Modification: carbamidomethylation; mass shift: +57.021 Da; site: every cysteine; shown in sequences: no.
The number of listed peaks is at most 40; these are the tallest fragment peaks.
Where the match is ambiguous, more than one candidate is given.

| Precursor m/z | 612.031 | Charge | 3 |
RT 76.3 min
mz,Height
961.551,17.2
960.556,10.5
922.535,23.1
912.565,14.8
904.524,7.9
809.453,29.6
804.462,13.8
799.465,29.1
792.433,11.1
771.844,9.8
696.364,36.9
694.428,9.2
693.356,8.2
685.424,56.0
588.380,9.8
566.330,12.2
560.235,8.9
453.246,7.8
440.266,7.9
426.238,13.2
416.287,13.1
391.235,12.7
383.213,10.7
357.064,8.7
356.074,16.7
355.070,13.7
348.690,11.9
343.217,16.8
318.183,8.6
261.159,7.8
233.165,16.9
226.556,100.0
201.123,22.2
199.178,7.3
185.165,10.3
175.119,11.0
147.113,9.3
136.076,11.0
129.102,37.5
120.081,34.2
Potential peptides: {"DIKPQNLLLNPATGVLK": 0.99}
Molecular formula: C83H144N22O24
Protein match: Pkinase-domain-containing protein (DAEQUDRAFT_729977, A0A165N9U8)
Precursor neutral mass: 1833.071 Da
Order taken from the database: D1-N6, P11-T13, G14-L16
Peak annotations:
147.113 y_1
416.287 y_4
685.424 y_7
343.217 y_7++
799.465 y_8
696.364 b_6
348.690 b_6++
809.453 b_7
922.535 b_8
129.102 y_1-H2O
391.235 y_8-H2O++
792.433 b_7-NH3
904.524 b_8-H2O
566.330 b_10-H2O++
201.123 a_2
426.238 int(PATGV)
453.246 int(PQNL)

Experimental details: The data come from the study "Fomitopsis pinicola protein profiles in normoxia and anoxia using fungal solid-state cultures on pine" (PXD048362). The sample was obtained from Fomitopsis pinicola. Protein cleavage by trypsin. The instrument was Orbitrap Exploris 480.